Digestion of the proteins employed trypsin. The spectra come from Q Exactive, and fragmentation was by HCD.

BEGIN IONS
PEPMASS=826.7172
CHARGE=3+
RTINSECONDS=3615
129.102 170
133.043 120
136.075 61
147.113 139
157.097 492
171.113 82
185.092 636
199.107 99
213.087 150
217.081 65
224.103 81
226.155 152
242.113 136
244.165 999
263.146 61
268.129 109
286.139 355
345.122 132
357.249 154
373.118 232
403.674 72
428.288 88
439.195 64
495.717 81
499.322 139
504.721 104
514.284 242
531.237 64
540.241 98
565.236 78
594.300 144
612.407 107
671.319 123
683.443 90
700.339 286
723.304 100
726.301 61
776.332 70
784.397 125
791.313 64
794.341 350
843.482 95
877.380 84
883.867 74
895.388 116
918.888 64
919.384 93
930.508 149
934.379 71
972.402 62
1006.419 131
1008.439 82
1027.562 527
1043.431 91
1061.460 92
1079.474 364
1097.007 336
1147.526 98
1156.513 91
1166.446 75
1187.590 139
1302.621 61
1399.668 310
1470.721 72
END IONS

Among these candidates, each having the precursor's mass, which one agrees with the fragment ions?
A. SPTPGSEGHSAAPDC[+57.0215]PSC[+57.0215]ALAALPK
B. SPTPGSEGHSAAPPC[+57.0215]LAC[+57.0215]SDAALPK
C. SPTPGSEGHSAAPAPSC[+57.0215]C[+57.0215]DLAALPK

SPTPGSEGHSAAPDC[+57.0215]PSC[+57.0215]ALAALPK, listed as A.

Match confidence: high, 99%
Identified fragments:
m/z 147.113: y1
m/z 244.165: y2
m/z 357.249: y3
m/z 428.288: y4
m/z 499.322: y5
m/z 612.407: y6
m/z 683.443: y7
m/z 843.482: y8
m/z 930.508: y9
m/z 1027.562: y10
m/z 514.284: y10^2
m/z 1187.590: y11
m/z 594.300: y11^2
m/z 1302.621: y12
m/z 1399.668: y13
m/z 700.339: y13^2
m/z 1470.721: y14
m/z 1097.007: y22^2
m/z 1147.526: y23^2
m/z 185.092: b2
m/z 286.139: b3
m/z 1008.439: b11
m/z 504.721: b11^2
m/z 1079.474: b12
m/z 540.241: b12^2
m/z 726.301: b15^2
m/z 1061.460: b22^2
m/z 129.102: y1-H2O
m/z 226.155: y2-H2O
m/z 268.129: b3-H2O
m/z 919.384: b10-H2O
m/z 495.717: b11-H2O^2
m/z 531.237: b12-H2O^2
m/z 157.097: a2
m/z 171.113: PT-CO internal
m/z 199.107: PT internal
m/z 213.087: PD internal
m/z 217.081: SE internal
m/z 224.103: PGS-H2O internal
m/z 242.113: PGS internal
m/z 345.122: C[+57.0215]PS internal
m/z 373.118: PDC[+57.0215] internal
m/z 565.236: PGSEGH internal
m/z 133.043: Imm-C(cam)